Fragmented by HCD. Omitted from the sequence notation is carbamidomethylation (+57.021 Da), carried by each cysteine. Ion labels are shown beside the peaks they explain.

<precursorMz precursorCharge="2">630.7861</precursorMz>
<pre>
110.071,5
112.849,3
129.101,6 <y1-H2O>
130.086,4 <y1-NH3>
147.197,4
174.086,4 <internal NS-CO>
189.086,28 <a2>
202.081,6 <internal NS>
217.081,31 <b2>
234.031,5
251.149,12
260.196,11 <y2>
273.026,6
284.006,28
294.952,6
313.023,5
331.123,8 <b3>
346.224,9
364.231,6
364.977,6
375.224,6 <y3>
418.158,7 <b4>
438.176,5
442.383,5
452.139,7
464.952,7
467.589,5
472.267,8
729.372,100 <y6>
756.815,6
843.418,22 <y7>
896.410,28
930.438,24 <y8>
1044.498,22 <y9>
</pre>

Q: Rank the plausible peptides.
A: SENSNPEQDLK (prob. 0.99)

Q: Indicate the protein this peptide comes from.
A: POTE ankyrin domain family member B2 (POTEB2, H3BUK9), residues 333 to 343 (other genes whose proteins hold it: 11).

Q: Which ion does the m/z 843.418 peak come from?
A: The m/z 843.418 peak is y7, meaning the last 7 residues (NPEQDLK), charge 1+.

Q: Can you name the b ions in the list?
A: b2, b3 and b4.

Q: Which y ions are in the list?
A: y2, y3, y6, y7, y8 and y9.